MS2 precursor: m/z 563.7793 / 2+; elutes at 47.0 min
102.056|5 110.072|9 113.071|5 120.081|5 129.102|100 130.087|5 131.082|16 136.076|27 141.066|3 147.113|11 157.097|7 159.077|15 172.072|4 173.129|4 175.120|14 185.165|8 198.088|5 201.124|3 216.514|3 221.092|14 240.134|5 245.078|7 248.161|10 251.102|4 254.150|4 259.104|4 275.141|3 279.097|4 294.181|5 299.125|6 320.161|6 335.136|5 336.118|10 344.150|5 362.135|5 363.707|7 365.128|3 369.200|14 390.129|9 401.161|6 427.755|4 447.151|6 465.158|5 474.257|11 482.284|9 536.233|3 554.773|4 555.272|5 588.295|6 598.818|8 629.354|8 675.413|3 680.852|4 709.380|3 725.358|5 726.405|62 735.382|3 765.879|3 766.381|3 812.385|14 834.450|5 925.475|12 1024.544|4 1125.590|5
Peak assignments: 102.056 is imm(E), 110.072 is imm(H), 120.081 is imm(F), 175.120 is y1, 363.707 is y6^2, 369.200 is y3, 427.755 is y7^2, 482.284 is y4, 554.773 is prec-18^2, 555.272 is prec-18^2 M+1, 629.354 is y5, 709.380 is y6-17, 726.405 is y6
ID: C[+39.9949]EKPFLGHR
Est. probability: 0.75
Observed mass: 1125.544 Da

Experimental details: Material from Mus musculus was analysed. Experimental condition: genotype: wild type; health: healthy. Proteins were proteolysed with trypsin. For these measurements the instrument was Q Exactive HF-X and fragmentation was done by HCD.